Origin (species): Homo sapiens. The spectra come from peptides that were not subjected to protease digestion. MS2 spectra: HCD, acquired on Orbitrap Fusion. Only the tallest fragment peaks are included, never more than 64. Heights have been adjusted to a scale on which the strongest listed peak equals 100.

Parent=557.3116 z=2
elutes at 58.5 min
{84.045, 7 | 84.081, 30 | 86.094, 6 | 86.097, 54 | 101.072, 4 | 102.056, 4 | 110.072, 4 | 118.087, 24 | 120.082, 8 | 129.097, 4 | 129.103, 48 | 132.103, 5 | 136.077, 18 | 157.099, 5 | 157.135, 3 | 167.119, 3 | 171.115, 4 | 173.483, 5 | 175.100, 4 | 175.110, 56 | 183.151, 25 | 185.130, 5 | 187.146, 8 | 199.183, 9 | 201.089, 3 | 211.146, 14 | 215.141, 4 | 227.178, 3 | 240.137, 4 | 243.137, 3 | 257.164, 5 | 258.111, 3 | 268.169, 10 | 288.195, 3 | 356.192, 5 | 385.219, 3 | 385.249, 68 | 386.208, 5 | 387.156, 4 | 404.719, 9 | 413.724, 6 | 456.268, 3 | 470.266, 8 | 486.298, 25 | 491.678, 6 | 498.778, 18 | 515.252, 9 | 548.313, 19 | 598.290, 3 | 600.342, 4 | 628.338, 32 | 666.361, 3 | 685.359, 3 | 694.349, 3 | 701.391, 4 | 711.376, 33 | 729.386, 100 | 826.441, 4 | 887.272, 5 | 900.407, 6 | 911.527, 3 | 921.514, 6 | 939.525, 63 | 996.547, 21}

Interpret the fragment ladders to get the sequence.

The precursor m/z of 557.3116 at charge 2+ translates to a neutral mass of 1112.609 Da.

y series from the C-terminal end, starting value H2O + H+ (19.018):
y1 118.087: +99.069 = V
y2 175.110: +57.023 = G
y3 288.195: +113.085 = L/I
y4 385.249: +97.054 = P
y5 486.298: +101.049 = T
Going from the last y ion to the whole peptide (MH+): 627.32 = an unassigned stretch

b series read N-terminus first; origin at a proton (1.007):
b2 257.164: +256.157 = a mass that would fit K + Q
b3 386.208: +129.044 = E
b4 515.252: +129.044 = E
b5 628.338: +113.086 = L/I
b6 729.386: +101.048 = T
b7 826.441: +97.055 = P
b8 939.525: +113.084 = L/I
b9 996.547: +57.022 = G
Gap between the last b ion and the whole peptide (MH+, less water): 99.06 = V

Sequence with mass gaps: (256.157 Da)EELTPLGV. Leu and Ile weigh the same, so both are written L.

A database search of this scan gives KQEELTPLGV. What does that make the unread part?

256.157: KQ, 256.154 by calculation
Whole peptide: calculated 1112.608 Da, measured 1112.609.

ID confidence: 99%
Ions assigned: 118.087 = y1 | 175.110 = y2 | 288.195 = y3 | 385.249 = y4 | 486.298 = y5 | 257.164 = b2 | 386.208 = b3 | 515.252 = b4 | 628.338 = b5 | 729.386 = b6 | 826.441 = b7 | 413.724 = b7++ | 939.525 = b8 | 470.266 = b8++ | 996.547 = b9 | 498.778 = b9++ | 157.099 = y2-H2O | 240.137 = b2-NH3 | 711.376 = b6-H2O | 356.192 = b6-H2O++ | 404.719 = b7-H2O++ | 921.514 = b8-H2O | 600.342 = a5 | 701.391 = a6 | 911.527 = a8 | 548.313 = precursor-H2O++ | 171.115 = LG internal | 183.151 = PL-CO internal | 187.146 = LT-CO internal | 211.146 = PL internal | 215.141 = LT internal | 243.137 = EL internal | 258.111 = QE internal | 268.169 = PLG internal | 387.156 = QEE internal | 84.045 = immonium E-H2O | 84.081 = immonium K-NH3 | 86.097 = immonium L/I | 101.072 = immonium Q | 102.056 = immonium E